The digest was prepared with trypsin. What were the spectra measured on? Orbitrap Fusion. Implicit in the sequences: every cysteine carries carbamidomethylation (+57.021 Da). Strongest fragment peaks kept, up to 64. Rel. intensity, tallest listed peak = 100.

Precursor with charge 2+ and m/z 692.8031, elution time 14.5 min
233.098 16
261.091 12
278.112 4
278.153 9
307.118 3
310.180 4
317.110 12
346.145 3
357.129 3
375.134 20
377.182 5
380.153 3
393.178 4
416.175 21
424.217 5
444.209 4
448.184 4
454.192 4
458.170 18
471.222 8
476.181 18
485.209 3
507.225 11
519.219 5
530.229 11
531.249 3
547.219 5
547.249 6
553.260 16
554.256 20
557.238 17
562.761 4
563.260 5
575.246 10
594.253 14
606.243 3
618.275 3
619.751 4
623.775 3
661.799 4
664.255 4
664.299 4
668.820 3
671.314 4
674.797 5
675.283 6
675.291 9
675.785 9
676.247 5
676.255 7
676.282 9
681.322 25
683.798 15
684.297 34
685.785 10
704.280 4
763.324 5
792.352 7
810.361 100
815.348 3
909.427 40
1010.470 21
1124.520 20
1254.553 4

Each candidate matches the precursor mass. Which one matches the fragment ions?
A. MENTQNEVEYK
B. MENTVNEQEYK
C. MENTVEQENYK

MENTVEQENYK, option C. Looking at matched b and y ions, we get 8 for A, 10 for B and 14 for C.

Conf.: confident, 99%
Assignments:
| m/z | ion |
|---|---|
| 810.361 | y6 |
| 909.427 | y7 |
| 684.297 | precursor-NH3++ |
| 681.322 | y5 |
| 1010.470 | y8 |
| 1124.520 | y9 |
| 375.134 | b3 |
| 554.256 | y9-NH3++ |
| 476.181 | b4 |
| 458.170 | b4-H2O |
| 557.238 | b5-H2O |
| 233.098 | a2 |
| 553.260 | y4 |
| 683.798 | precursor-H2O++ |
| 261.091 | b2 |
| 575.246 | b5 |
| 792.352 | y6-H2O |
| 547.249 | a5 |
| 563.260 | y9++ iso1 |
| 424.217 | y3 |
| 448.184 | a4 |
| 704.280 | b6 |
| 310.180 | y2 |
| 562.761 | y9++ |
| 278.112 | int NY |
| 664.299 | y5-NH3 |
| 444.209 | int ENTV |
| 618.275 | y10-H2O++ |
| 357.129 | b3-H2O |